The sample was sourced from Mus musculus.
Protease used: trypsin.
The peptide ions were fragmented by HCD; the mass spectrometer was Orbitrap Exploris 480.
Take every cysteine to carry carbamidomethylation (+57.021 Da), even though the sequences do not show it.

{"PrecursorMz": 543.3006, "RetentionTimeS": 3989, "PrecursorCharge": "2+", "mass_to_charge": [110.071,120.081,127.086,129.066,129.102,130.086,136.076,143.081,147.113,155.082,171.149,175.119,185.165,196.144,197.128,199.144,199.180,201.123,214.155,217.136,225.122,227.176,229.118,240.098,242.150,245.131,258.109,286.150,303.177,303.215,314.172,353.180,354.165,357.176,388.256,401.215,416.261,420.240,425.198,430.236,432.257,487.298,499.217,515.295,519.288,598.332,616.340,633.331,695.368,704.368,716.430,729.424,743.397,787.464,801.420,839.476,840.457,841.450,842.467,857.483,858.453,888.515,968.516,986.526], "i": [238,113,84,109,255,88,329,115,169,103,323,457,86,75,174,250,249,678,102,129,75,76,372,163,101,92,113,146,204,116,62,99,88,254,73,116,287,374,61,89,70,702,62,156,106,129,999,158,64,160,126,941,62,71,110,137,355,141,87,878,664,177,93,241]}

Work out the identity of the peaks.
{"175.119": "y1", "201.123": "a2", "214.155": "int(QL-CO)", "229.118": "b2", "240.098": "int(EQ-H2O)", "242.150": "int(QL)", "258.109": "int(EQ)", "286.150": "y2-NH3", "303.177": "y2", "314.172": "int(LEA)", "357.176": "b3", "416.261": "y3", "420.240": "y7-H2O 2+", "487.298": "y4", "598.332": "y5-H2O", "616.340": "y5", "729.424": "y6", "839.476": "y7-H2O", "840.457": "y7-NH3", "857.483": "y7", "968.516": "y8-H2O", "986.526": "y8"}

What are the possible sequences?
VEQLEALQR [confident, 99%]

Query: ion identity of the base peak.
The peak at m/z 616.340 is assigned to y5, which represents the last 5 residues (EALQR), charge 1+.